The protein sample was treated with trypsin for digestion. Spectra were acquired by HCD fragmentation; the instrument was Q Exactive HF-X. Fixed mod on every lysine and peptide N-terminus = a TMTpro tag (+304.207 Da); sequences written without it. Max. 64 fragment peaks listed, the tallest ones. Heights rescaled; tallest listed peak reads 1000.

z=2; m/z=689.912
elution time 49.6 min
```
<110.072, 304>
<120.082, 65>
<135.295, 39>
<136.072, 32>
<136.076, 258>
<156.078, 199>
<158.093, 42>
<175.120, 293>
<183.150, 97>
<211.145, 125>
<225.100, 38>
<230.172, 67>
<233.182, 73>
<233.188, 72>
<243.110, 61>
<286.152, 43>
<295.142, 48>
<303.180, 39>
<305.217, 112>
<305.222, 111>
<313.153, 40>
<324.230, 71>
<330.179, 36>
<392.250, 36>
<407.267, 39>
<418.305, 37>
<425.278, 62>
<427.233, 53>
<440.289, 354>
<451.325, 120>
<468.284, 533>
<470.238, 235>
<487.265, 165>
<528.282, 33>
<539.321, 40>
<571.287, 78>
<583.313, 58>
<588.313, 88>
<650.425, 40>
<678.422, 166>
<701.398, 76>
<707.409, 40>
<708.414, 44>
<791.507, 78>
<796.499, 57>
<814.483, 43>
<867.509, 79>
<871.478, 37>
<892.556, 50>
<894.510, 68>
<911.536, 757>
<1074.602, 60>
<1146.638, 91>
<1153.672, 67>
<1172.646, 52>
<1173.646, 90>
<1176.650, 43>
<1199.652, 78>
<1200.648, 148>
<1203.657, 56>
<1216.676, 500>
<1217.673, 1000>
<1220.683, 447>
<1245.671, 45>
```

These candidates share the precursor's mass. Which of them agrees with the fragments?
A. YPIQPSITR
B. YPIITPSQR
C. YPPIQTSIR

The answer is B.

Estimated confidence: 0.99
Peak labels: 911.536: y8; 468.284: b1; 440.289: a1; 175.120: y1; 136.076: immonium Y; 470.238: y4-NH3; 678.422: b3; 487.265: y4; 211.145: PI internal; 305.217: cleaved tag; 183.150: PI-CO internal; 588.313: y5; 791.507: b4; 571.287: y5-NH3; 701.398: y6; 324.230: PII internal; 894.510: y8-NH3; 425.278: PIIT internal; 892.556: b5; 295.142: PSQ-H2O internal; 286.152: y2-NH3; 814.483: y7; 158.093: y1-NH3; 650.425: a3; 313.153: PSQ internal; 303.180: y2